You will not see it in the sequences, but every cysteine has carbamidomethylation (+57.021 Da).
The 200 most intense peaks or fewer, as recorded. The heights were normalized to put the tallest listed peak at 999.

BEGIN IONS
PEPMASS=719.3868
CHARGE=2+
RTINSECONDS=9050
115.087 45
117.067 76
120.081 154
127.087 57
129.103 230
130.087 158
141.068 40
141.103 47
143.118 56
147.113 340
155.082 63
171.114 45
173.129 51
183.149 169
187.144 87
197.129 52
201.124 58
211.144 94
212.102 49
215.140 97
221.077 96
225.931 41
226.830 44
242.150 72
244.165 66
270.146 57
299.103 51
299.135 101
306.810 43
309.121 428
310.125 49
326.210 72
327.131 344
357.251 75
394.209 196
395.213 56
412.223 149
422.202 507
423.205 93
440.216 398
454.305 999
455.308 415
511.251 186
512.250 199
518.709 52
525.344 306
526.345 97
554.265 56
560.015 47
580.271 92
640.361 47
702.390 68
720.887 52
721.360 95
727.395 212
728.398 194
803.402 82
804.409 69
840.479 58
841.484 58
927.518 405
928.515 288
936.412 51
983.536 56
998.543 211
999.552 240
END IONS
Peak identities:
y1: 147.113
y3: 357.251
y4: 454.305
y5: 525.344
y6: 640.361
y7: 727.395
y8: 840.479
y9: 927.518
y10: 998.543
b4: 327.131
b5: 440.216
b6: 511.251
y1-H2O: 129.103
y1-NH3: 130.087
b4-H2O: 309.121
b5-H2O: 422.202
b7-H2O: 580.271
a2: 155.082
a3: 212.102
a4: 299.135
a5: 412.223
SL-CO internal: 173.129
PL-CO internal: 183.149
SL internal: 201.124
PL internal: 211.144
b4-H2O 13C: 310.125
b5-H2O 13C: 423.205
y4 13C: 455.308
y5 13C: 526.345
y7 13C: 728.398
y8 13C: 841.484
y9 13C: 928.515
y10 13C: 999.552
Best candidate: (-17.03)-QAGSLASLSDAPPLK (prob. 99%)
Modifications: cyclisation to pyroglutamate on the N-terminus
Monoisotopic mass: 1436.7511 Da
Share of listed intensity explained: 75%
Protein: Centrosomal protein 43 (CEP43, O95684)
Order taken from the database: Q1-S4, P13-L14

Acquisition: The specimen is from Homo sapiens. Protein cleavage by trypsin. Fragmentation type: HCD.